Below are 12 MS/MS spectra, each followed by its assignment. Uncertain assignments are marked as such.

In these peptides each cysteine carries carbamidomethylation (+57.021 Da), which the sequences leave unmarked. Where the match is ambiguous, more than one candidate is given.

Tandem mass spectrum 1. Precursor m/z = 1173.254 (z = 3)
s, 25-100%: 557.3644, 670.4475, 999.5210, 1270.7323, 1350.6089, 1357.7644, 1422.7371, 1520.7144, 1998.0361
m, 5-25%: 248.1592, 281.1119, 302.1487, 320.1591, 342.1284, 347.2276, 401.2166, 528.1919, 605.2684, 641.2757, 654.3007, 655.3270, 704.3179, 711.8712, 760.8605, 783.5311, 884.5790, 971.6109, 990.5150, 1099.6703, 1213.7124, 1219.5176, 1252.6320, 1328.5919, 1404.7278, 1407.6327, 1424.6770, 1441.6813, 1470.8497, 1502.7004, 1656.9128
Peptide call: TSHKMS[+79.9663]PTSSIIGIPEDGELSGNQSTILPIVTK
Conf.: more likely than not, 65%
Close rivals: TS[+79.9663]HKMSPTSSIIGIPEDGELSGNQSTILPIVTK (less likely, 15%); TSHKMSPTS[+79.9663]SIIGIPEDGELSGNQSTILPIVTK (less likely, 10%)
Ion assignments (top candidate):
y2	248.1592
int(PED)	342.1284
y3	347.2276
int(PEDGE)	528.1919
y5	557.3644
int(PEDGEL)	641.2757
b6-H3PO4	654.3007
b13-H3PO4 2+	655.3270
y6	670.4475
b13 2+	704.3179
b14-H3PO4 2+	711.8712
b14 2+	760.8605
y7	783.5311
y8	884.5790
y9	971.6109
y19-H2O 2+	990.5150
y19 2+	999.5210
y10	1099.6703
y11	1213.7124
b11-H2O	1219.5176
b12-H3PO4	1252.6320
y12	1270.7323
b12	1350.6089
y13	1357.7644
b13	1407.6327
b14-H3PO4	1422.7371
y14	1470.8497
b14-H2O	1502.7004
b14	1520.7144
y16	1656.9128
y19	1998.0361

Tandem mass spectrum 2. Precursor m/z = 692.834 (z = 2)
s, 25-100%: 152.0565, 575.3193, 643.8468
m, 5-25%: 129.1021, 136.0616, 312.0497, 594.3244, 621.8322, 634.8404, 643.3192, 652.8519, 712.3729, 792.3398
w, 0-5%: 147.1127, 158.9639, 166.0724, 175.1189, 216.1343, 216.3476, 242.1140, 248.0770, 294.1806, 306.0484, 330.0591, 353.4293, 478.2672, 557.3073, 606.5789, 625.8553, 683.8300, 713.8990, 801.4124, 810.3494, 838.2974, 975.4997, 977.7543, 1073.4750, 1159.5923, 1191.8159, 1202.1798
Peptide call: unknown

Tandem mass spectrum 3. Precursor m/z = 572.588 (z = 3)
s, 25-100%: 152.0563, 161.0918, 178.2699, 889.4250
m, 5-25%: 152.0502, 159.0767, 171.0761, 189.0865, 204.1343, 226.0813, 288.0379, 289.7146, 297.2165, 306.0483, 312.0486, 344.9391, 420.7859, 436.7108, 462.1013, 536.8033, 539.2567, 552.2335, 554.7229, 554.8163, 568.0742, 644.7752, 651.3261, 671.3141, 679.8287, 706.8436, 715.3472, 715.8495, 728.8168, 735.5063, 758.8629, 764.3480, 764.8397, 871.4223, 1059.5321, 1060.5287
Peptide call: not identified

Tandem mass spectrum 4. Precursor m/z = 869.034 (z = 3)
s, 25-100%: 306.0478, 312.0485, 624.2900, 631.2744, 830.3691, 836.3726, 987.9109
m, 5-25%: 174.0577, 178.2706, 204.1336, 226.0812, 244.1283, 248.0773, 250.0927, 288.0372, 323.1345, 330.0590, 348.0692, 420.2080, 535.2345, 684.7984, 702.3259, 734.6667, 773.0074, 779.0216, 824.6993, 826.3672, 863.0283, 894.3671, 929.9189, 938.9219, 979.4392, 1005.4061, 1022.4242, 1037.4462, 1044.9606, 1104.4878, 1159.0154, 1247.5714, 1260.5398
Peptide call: [+42.0106]-MDDKVSEKESS[+79.9663]PKQTEEDSEGK
Conf.: highly likely, 90%
Close rivals: [+42.0106]-MDDKVSEKES[+79.9663]SPKQTEEDSEGK (less likely, 10%)
Ion assignments (top candidate):
b1	174.0577
y2	204.1336
int(DK)	244.1283
y4	420.2080
y5	535.2345
y11 2+	624.2900
b5	631.2744
y19 3+	734.6667
y20 3+	773.0074
precursor-H3PO4 3+	836.3726
precursor-H2O 3+	863.0283
y8	894.3671
y17-H3PO4 2+	938.9219
y17 2+	987.9109
y9-NH3	1005.4061
y9	1022.4242
y18 2+	1037.4462
b9	1104.4878
y20 2+	1159.0154
y11	1247.5714
b11-H3PO4	1260.5398

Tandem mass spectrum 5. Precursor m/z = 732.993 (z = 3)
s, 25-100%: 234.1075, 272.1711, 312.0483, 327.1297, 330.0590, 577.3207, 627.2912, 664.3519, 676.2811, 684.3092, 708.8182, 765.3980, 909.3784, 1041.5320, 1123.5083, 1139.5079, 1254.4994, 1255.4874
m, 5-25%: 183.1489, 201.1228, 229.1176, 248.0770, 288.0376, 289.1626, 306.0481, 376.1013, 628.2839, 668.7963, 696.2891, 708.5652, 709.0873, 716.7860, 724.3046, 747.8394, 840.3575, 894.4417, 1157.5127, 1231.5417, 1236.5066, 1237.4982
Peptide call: unidentified

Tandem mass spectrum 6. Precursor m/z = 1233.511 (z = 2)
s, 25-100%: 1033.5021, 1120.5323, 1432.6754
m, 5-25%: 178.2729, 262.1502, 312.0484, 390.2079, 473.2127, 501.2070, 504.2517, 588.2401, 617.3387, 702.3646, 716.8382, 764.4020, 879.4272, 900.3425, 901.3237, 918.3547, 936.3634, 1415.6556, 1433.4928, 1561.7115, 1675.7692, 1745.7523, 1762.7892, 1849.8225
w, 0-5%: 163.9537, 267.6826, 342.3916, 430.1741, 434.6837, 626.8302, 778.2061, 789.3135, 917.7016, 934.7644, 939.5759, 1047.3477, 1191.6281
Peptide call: SSFS[+79.9663]GASSNEPTNSPGDFLNQSR
Conf.: about even, 40%
Close rivals: SS[+79.9663]FSGASSNEPTNSPGDFLNQSR (less likely, 30%); S[+79.9663]SFSGASSNEPTNSPGDFLNQSR (less likely, 30%)
Ion assignments (top candidate):
y2	262.1502
y3	390.2079
y4	504.2517
y5	617.3387
y13 2+	716.8382
y6	764.4020
y7	879.4272
b10-H3PO4	936.3634
y9	1033.5021
y10	1120.5323
y13-NH3	1415.6556
y13	1432.6754
y14	1561.7115
y15	1675.7692
y16-NH3	1745.7523
y16	1762.7892
y17	1849.8225

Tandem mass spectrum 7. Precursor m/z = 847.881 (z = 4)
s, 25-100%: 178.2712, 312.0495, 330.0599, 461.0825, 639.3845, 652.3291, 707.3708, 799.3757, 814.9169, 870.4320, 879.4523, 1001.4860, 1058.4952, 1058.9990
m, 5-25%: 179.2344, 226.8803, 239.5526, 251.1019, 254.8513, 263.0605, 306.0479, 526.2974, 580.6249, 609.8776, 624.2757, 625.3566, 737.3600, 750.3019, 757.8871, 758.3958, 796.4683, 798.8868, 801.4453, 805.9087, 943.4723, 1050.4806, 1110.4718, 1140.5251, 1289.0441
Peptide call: none found

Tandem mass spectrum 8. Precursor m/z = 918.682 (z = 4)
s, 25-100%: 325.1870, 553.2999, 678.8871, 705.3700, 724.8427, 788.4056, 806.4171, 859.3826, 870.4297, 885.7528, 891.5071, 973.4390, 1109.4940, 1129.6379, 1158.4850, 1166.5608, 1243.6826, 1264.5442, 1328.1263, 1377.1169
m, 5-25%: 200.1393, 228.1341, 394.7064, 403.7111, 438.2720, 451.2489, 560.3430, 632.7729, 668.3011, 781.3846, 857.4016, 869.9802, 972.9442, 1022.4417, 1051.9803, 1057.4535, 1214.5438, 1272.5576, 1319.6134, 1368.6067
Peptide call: none found

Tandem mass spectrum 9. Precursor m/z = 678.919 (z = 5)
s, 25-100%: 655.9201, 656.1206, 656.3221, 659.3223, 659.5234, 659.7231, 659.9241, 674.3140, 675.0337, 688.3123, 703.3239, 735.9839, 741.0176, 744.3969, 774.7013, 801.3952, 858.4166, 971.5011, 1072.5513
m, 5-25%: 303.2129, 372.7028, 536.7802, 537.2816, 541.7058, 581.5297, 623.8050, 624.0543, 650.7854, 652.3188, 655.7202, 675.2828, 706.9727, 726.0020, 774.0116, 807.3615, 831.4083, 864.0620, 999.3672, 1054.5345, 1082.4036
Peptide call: no reliable match

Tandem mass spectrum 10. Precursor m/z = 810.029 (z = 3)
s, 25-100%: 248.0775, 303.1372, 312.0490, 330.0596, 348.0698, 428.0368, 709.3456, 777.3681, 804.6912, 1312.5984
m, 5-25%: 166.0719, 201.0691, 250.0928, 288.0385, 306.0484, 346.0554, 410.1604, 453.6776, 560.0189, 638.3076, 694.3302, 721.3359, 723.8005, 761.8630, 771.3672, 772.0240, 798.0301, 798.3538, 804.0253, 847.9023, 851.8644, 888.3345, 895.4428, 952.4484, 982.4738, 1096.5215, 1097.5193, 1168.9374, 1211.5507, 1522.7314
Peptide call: no peptide assigned

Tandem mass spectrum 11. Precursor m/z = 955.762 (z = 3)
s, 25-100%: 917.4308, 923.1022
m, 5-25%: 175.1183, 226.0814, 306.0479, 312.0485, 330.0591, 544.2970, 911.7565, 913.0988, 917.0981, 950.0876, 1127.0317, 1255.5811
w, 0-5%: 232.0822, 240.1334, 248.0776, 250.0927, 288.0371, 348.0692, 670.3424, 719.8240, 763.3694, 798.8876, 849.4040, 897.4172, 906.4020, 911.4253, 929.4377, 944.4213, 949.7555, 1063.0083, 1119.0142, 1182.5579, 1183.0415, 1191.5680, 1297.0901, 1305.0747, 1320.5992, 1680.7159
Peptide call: no confident match

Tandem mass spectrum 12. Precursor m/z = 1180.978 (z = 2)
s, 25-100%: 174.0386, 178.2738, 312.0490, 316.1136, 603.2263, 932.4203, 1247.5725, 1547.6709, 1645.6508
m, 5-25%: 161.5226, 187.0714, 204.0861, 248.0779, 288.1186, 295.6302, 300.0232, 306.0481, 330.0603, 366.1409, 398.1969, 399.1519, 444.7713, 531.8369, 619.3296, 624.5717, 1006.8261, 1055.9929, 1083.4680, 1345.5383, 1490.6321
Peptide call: no confident match

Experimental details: Species in the dataset: Saccharomyces cerevisiae and Homo sapiens. Mass spectrometer used: Orbitrap Fusion Lumos.